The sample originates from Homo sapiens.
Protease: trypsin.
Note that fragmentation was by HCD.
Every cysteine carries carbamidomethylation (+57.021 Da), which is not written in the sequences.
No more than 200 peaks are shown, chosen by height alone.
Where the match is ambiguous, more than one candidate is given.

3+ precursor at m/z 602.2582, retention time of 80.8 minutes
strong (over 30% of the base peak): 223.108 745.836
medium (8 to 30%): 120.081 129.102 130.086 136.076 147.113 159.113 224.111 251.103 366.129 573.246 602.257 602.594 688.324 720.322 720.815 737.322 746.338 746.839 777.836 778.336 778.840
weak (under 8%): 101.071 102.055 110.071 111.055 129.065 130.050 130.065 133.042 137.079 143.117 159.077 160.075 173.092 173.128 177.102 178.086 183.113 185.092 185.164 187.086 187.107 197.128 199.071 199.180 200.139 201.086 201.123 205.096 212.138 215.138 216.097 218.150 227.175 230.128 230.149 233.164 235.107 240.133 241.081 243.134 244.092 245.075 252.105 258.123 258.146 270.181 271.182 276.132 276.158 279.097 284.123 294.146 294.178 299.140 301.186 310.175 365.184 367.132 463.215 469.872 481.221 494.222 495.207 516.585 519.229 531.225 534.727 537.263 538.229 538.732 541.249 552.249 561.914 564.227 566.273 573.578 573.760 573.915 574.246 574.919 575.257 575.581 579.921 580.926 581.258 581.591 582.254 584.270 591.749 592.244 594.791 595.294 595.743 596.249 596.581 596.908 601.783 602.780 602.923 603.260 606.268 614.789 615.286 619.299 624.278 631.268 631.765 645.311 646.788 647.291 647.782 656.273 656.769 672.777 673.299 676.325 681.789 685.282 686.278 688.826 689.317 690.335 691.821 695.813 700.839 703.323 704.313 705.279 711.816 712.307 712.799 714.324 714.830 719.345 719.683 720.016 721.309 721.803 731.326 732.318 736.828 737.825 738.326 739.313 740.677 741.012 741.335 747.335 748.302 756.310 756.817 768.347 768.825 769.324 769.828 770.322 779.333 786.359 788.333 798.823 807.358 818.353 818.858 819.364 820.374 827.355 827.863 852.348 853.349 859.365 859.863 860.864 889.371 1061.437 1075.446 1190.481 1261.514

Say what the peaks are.
y1 = 147.11, y2 = 294.15, y3 = 365.18, y4 = 494.22, y6 = 737.32, y7 = 852.35, y8^2 = 495.21, y9^2 = 573.25, y10^2 = 646.79, y11^2 = 720.32, y12^2 = 777.84, y13^2 = 859.37, b2 = 251.10, b3 = 366.13, b8^2 = 534.73, b9^2 = 591.75, b10^2 = 656.27, b12^2 = 756.31, y1-H2O = 129.10, y1-NH3 = 130.09, y2-CH4SO = 230.15, y3-CH4SO = 301.19, y10-CH4SO^2 = 614.79, y11-CH4SO^2 = 688.32, y11-NH3^2 = 711.82, y12-CH4SO^2 = 745.84, y12-H2O^2 = 768.83, y12-NH3^2 = 769.32, a2 = 223.11, precursor-CH4SO^3 = 580.93, precursor-H2O^3 = 596.25, precursor^3 = 602.26, int(EA-CO) = 173.09, int(EA) = 201.09, int(NE-CO) = 216.10, int(NE) = 244.09, int(YD) = 279.10, int(DFFR) = 566.27, immonium E = 102.06, immonium H = 110.07, immonium F = 120.08, immonium Y = 136.08, immonium Y M+1 = 137.08, a2 M+1 = 224.11, b2 M+1 = 252.11, b3 M+1 = 367.13, precursor-CH4SO^3 M+1 = 581.26, precursor-CH4SO^3 M+2 = 581.59, precursor-H2O^3 M+1 = 596.58, precursor^3 M+1 = 602.59, precursor^3 M+2 = 602.92, precursor^3 M+3 = 603.26, y10-CH4SO^2 M+1 = 615.29, y10^2 M+1 = 647.29, b10^2 M+1 = 656.77, y11-CH4SO^2 M+1 = 688.83, y6 M+1 = 738.33, y12-CH4SO^2 M+1 = 746.34, y12-CH4SO^2 M+2 = 746.84, y12-CH4SO^2 M+3 = 747.34, b12^2 M+1 = 756.82, y12-NH3^2 M+1 = 769.83, y12^2 M+1 = 778.34, y12^2 M+2 = 778.84, y7 M+1 = 853.35, y13^2 M+1 = 859.86

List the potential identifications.
  SYDFFRHDNEEAM(+15.99)K | 99%

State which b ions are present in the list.
b2, b3, b8, b9, b10 and b12.

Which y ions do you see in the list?
y1, y2, y3, y4, y6, y7, y8, y9, y10, y11, y12 and y13.

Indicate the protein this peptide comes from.
6-phosphofructo-2-kinase/fructose-2,6-bisphosphatase 2 (PFKFB2, O60825), residues 87 to 100.